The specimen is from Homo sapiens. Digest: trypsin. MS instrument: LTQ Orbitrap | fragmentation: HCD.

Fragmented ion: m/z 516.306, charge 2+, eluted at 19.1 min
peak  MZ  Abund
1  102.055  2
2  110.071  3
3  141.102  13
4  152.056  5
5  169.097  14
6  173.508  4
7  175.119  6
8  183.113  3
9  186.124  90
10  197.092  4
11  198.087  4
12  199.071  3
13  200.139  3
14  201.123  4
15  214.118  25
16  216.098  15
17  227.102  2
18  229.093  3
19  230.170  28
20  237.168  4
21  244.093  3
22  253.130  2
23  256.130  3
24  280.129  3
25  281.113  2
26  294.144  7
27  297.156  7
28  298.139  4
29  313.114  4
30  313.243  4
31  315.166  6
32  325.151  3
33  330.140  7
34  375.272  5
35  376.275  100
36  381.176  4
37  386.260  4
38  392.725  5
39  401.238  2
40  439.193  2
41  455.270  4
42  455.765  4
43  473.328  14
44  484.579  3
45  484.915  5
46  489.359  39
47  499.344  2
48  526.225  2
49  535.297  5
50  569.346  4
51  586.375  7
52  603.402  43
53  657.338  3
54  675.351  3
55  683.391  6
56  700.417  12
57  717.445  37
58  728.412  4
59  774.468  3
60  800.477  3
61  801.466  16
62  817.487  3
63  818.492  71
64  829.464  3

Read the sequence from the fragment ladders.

Converting the precursor at m/z 516.306 (2+) to neutral mass gives 1030.597 Da.

y ions: C-terminus first, starting mass water plus a proton (19.018):
y1 376.275: +357.257 = K(+229.16)
y2 489.359: +113.084 = L/I
y3 603.402: +114.043 = N
y4 717.445: +114.043 = N
y5 818.492: +101.047 = T
The gap from the last y ion to the whole peptide (MH+) is 213.11, which corresponds to tentatively G + R, or N + V, order unknown

Starting from a proton (1.007), the b series reads from the N-terminus:
b2 214.118: +213.111 = tentatively G + R, or N + V, order unknown
b3 315.166: +101.048 = T

These steps get as far as {213.111}TNNLK(tmt), leaving the gaps open. L is written for L/I.

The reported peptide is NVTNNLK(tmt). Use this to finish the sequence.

213.111: NV, 213.111 by calculation
Whole peptide: calculated 1030.597 Da, measured 1030.597.

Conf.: 99%
Peak assignments:
- 183.113: internal-VT-H2O
- 186.124: a2
- 197.092: b2-NH3
- 198.087: internal-TN-H2O
- 201.123: internal-VT
- 214.118: b2
- 216.098: internal-TN
- 229.093: internal-NN
- 230.170: tag ion
- 297.156: b3-H2O
- 298.139: b3-NH3
- 315.166: b3
- 330.140: internal-TNN
- 376.275: y1
- 401.238: y5-NH3++
- 489.359: y2
- 526.225: b5-NH3
- 586.375: y3-NH3
- 603.402: y3
- 700.417: y4-NH3
- 717.445: y4
- 800.477: y5-H2O
- 801.466: y5-NH3
- 818.492: y5